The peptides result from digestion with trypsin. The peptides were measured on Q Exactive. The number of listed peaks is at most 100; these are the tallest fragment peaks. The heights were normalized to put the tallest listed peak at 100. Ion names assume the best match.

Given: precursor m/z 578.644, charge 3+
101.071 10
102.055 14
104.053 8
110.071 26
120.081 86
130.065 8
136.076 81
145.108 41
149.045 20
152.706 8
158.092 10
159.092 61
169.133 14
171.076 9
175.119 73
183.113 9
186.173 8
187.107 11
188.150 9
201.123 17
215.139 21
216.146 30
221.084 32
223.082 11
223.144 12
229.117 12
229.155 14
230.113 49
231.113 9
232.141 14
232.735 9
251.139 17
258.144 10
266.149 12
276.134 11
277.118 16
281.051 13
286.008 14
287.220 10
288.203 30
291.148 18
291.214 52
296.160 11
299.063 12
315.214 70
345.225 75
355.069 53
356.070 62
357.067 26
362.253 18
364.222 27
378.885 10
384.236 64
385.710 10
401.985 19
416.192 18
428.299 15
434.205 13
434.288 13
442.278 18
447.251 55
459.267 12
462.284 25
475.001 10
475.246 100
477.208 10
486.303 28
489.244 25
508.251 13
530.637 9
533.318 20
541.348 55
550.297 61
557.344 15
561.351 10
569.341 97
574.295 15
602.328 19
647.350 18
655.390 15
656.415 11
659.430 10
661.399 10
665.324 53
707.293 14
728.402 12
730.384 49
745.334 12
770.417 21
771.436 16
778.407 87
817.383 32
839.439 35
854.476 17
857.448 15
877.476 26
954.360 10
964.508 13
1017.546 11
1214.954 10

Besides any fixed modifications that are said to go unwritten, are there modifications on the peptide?
Yes, modified as follows: an iTRAQ 4-plex tag on the N-terminus.

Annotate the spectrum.
102.055 is imm E, 120.081 is imm F, 145.108 is cleaved tag, 158.092 is y1-NH3, 175.119 is y1, 232.141 is b1, 345.225 is b2, 434.205 is y3-NH3, 442.278 is b3, 541.348 is b4, 550.297 is y4, 655.390 is b5, 665.324 is y5, 770.417 is b6, 778.407 is y6, 839.439 is b7-H2O, 857.448 is b7, 877.476 is y7, 964.508 is y8

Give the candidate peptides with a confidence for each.
(+144.10)-SLPVNDSVLDVFER (near certain, 99%)

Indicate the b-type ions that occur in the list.
b1, b2, b3, b4, b5, b6 and b7.

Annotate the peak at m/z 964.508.
Assignment for m/z 964.508: y8, i.e. the last 8 residues (SVLDVFER), charge 1+.